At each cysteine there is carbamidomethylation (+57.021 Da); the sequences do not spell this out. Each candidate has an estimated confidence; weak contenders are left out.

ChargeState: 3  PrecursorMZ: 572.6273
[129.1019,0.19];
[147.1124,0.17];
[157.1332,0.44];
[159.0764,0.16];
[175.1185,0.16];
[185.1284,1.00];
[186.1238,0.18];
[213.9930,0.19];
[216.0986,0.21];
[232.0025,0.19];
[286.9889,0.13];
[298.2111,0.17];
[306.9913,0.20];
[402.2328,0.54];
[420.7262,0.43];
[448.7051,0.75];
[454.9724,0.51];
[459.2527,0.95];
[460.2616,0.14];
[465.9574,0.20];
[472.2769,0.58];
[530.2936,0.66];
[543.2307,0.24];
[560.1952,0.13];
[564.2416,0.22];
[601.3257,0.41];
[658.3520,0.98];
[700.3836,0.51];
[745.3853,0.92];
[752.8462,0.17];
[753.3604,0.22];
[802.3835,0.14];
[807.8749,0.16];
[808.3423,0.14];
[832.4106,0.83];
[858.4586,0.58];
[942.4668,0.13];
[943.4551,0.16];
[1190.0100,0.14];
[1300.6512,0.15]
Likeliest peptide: LALSQNQQSSGAAGPTGK via the M+1 peak 0.90
Elemental formula: C70H119N23O27
Explained intensity: 56%
Backbone bonds with an ion: 10 of 17
Organism: Homo sapiens
Precursor neutral mass: 1714.860 Da (M+1 peak)
Fragment ions: y1 at 147.11, y4 at 402.23, y5 at 459.25, y6 at 530.29, y7 at 601.33, y8 at 658.35, y9 at 745.39, y10 at 832.41, b2 at 185.13, b3 at 298.21, y1-H2O at 129.10, y2-H2O at 186.12, y11-H2O at 942.47, y11-NH3 at 943.46, a2 at 157.13, int TG at 159.08, int SQ at 216.10

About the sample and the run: Biological source: Homo sapiens. enzyme=trypsin. The spectra were recorded with HCD fragmentation.